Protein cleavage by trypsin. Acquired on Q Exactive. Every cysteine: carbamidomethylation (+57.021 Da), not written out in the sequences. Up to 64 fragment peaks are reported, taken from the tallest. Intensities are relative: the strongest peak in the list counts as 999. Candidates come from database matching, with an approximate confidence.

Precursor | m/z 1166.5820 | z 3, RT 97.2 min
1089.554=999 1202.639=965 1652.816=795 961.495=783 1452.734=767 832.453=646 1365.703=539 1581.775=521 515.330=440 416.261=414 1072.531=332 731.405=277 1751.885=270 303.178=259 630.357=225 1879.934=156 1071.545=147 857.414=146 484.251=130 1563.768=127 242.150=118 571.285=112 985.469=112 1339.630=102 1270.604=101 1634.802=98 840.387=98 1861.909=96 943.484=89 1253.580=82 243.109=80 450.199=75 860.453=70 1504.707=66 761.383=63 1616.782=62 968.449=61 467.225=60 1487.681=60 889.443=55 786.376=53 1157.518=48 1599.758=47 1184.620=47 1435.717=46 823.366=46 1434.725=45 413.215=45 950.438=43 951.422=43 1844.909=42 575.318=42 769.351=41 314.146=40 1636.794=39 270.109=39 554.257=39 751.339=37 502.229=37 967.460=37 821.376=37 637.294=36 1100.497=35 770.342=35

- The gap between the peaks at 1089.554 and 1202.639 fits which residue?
  A gap of 113.085 fits leucine or isoleucine (L/I), residue mass 113.084.

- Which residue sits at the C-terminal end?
  Arginine, written R.

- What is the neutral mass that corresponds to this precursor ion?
  The expression (m/z − 1.00728) × 3 evaluates to 3496.724 Da.

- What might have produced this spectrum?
  GLNQASTNAQNGISFIQTTEGYLQETTDIVQR
Match probability: 95%

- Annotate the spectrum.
  242.150 [int. IQ]; 243.109 [int. NQ]; 303.178 [y2]; 314.146 [int. NQA]; 413.215 [b4]; 467.225 [b5-17]; 484.251 [b5]; 515.330 [y4]; 554.257 [b6-17]; 571.285 [b6]; 630.357 [y5]; 731.405 [y6]; 769.351 [b8-17]; 786.376 [b8]; 832.453 [y7]; 840.387 [b9-17]; 857.414 [b9]; 943.484 [y8-18]; 961.495 [y8]; 967.460 [b10-18]; 968.449 [b10-17]; 985.469 [b10]; 1071.545 [y18^2]; 1072.531 [y9-17]; 1089.554 [y9]; 1184.620 [y10-18]; 1202.639 [y10]; 1339.630 [b14-17]; 1365.703 [y11]; 1634.802 [y14-18]; 1652.816 [y14]

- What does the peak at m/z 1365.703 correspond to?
  That peak, m/z 1365.703, is y11: the last 11 residues (YLQETTDIVQR), charge 1+.

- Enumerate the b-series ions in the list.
  b4, b5, b6, b8, b9 and b10.